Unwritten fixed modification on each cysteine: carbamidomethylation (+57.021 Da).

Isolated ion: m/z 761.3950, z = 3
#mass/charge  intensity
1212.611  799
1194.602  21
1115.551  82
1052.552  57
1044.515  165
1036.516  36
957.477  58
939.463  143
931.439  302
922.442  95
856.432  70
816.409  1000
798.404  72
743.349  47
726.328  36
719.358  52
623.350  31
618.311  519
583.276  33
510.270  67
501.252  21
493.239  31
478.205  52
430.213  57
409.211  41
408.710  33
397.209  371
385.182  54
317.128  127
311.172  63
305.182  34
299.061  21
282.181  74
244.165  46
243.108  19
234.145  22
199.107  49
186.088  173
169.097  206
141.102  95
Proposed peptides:
1. ANMIAQNLTIPALDPTPSEASK (99%)
Modified residues: none; Calculated monoisotopic mass: 2281.1624 Da; Precursor mass error: +0.3 ppm; Share of listed intensity explained: 87%; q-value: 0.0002; From protein: Cytochrome b-c1 complex subunit 2, mitochondrial-like (LOC113496410, A0A7E5VSY1); Precursor neutral mass: 2281.163 Da; Residues the ladder does not order: A1-N2, Q6-N7, P17-E19, S21-K22
Fragment annotation: int. PA-CO (141.102), int. PA (169.097), b_2 (186.088), int. PT (199.107), y_2 (234.145), int. QN (243.108), int. IPA (282.181), y_3 (305.182), b_3 (317.128), int. PALD (397.209), y_8 2+ (408.710), b_4 (430.213), b_5 (501.252), int. PTPSEA (583.276), y_6 (618.311), y_7 (719.358), b_7-NH3 (726.328), b_7 (743.349), y_8-H2O (798.404), y_8 (816.409), b_8 (856.432), y_9 (931.439), b_9 (957.477), y_10 (1044.515), b_10-H2O (1052.552), y_11 (1115.551), y_12-H2O (1194.602), y_12 (1212.611)

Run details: The study covers Spodoptera frugiperda and Trichoplusia ni. Experimental condition: strain: High Five; material: cells; extract: tryptic peptides, high pH reversed-phase prefractionated; method: MaxQuant Andromeda peak list, HCD FTMS. The peptides come from proteins digested with trypsin. Where isotope peaks gave a fragment's charge, it was converted to its singly charged m/z.